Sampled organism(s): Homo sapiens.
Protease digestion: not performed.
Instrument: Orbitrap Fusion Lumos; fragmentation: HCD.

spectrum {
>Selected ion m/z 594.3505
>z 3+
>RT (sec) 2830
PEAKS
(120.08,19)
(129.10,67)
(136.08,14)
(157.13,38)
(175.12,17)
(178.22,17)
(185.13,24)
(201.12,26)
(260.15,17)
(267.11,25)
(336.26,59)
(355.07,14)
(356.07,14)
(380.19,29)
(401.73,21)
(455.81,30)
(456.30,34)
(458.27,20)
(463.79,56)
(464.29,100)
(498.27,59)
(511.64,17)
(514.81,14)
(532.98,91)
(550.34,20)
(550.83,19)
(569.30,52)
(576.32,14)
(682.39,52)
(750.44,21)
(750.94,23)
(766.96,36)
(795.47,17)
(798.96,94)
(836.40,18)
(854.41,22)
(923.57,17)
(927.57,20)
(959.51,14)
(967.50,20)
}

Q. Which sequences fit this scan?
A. LAPSTM(ox)KIKIIAPPER (99%)

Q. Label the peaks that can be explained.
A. 175.12 [y1] | 498.27 [y4] | 569.30 [y5] | 682.39 [y6] | 795.47 [y7] | 923.57 [y8] | 750.44 [y13^2] | 798.96 [y14^2] | 532.98 [y14^3] | 185.13 [b2] | 550.34 [b10^2] | 766.96 [y14-CH4SO^2] | 157.13 [a2] | 750.94 [y13^2 13C]